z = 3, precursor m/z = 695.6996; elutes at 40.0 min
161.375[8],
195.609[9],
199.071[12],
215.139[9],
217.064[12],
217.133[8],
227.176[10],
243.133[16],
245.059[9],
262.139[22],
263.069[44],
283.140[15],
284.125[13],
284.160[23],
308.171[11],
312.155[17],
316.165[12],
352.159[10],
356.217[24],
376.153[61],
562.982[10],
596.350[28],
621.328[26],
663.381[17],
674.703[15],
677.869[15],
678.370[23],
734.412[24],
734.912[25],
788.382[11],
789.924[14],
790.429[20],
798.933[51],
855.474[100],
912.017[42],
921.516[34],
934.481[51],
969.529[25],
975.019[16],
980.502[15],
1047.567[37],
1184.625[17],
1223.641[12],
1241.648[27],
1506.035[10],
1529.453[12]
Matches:
* M(ox)DILELLGHIGKTEEKDK: firm, 99%
PTMs: oxidation on M1 | Elemental formula: C90H153N23O31S | Theoretical neutral mass: 2084.0824 Da | Error: -2.6 ppm | Share of listed intensity explained: 73% | Bonds covered: 11 of 17 | Source protein: Peptidyl-prolyl cis-trans isomerase (Fjoh_3911, A5FCZ3) | Location: 1-18 | Order taken from the database: G11-K16, D17-K18
Identified fragments: b2-CH4SO (199.071) | int. LE-CO (215.139) | int. IL (227.176) | int. LE (243.133) | b2-H2O (245.059) | y2 (262.139) | b2 (263.069) | int. LGH (308.171) | b3-CH4SO (312.155) | int. ILE (356.217) | b3 (376.153) | y11^2 (621.328) | y12^2 (677.869) | y12^2 isotope (678.370) | y13^2 (734.412) | y13^2 isotope (734.912) | y14-H2O^2 (789.924) | y14-H2O^2 isotope (790.429) | y14^2 (798.933) | y15^2 (855.474) | y16^2 (912.017) | y8 (934.481) | y17^2 (969.529) | y9 (1047.567) | y10 (1184.625) | y11-H2O (1223.641) | y11 (1241.648)

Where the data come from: Source species: Flavobacterium johnsoniae UW101. Peptides were generated by digestion with trypsin. What were the spectra measured on? Orbitrap Fusion Lumos.